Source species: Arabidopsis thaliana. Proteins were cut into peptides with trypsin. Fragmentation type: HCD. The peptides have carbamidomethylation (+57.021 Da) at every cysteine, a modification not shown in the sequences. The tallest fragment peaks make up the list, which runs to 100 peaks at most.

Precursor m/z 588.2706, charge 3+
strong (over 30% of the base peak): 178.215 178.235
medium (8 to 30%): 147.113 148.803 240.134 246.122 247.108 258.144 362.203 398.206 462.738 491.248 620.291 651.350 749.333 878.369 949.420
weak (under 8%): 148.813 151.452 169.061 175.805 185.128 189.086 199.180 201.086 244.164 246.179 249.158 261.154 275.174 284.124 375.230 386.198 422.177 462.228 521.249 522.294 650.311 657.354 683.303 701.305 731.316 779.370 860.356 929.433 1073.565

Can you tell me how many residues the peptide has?
15 amino acid residues.

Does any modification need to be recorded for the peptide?
No.

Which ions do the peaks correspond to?
y1 +K 147.113, y2 +N 261.154, y3 +T 362.203, y4 +E 491.248, y4^2 246.122, y5 +E 620.291, y6 +E 749.333, y7 +E 878.369, y8 +A 949.420, b2 +EK 258.144, b6 701.305, y6-18 731.316, y7-18 860.356, b2-18 240.134, b6-18 683.303

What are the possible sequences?
EKNEAELAEEEETNK
Posterior probability: 0.99

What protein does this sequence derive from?
DEK domain-containing chromatin-associated protein 4 (DEK4, F4K4Y5), residues 197 to 211 (shared; other genes: 4).

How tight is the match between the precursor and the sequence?
Using the theoretical m/z of 588.2708, one obtains an error of -0.3 ppm.

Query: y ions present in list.
y1, y2, y3, y4, y5, y6, y7 and y8.

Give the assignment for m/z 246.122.
The signal at m/z 246.122 corresponds to y4^2, namely the last 4 residues (ETNK), charge 2+.